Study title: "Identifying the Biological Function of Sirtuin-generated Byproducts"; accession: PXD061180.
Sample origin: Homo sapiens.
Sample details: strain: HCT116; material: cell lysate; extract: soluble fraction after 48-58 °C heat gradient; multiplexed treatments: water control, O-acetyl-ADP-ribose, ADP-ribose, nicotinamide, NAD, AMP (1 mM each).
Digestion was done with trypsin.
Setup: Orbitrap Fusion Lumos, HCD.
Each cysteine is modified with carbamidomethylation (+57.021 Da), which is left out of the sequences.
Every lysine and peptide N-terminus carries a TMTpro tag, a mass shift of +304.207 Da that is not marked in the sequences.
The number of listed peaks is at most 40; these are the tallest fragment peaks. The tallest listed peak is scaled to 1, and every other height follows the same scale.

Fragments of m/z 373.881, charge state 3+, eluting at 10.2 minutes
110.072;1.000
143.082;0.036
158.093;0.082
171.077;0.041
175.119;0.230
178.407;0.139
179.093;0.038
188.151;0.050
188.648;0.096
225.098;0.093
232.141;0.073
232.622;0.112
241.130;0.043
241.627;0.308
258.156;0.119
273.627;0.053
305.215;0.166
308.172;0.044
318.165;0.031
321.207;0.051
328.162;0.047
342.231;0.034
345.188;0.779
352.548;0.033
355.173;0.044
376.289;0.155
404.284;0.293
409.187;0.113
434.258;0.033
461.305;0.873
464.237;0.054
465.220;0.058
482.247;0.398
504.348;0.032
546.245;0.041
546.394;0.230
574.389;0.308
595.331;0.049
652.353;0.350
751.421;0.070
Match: VGLHSM[Oxidation]R 98%
Chemical formula: C41[13C]7H83N13[15N]2O13S
Calculated mass: 1118.6191 Da
Explained intensity: 84%
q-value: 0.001
Measured neutral mass: 1118.621 Da
Order taken from the database: S5-M6
Annotated peaks: 110.072: imm H; 158.093: y1-NH3; 175.119: y1; 225.098: int HS; 241.627: y4-CH4SO++; 258.156: y2-CH4SO; 273.627: y4++; 305.215: intact tag; 308.172: int GLH; 345.188: y3-CH4SO; 352.548: precursor-CH4SO+++; 376.289: a1; 404.284: b1; 409.187: y3; 461.305: b2; 482.247: y4-CH4SO; 546.245: y4; 546.394: a3; 574.389: b3; 595.331: y5-CH4SO; 652.353: y6-CH4SO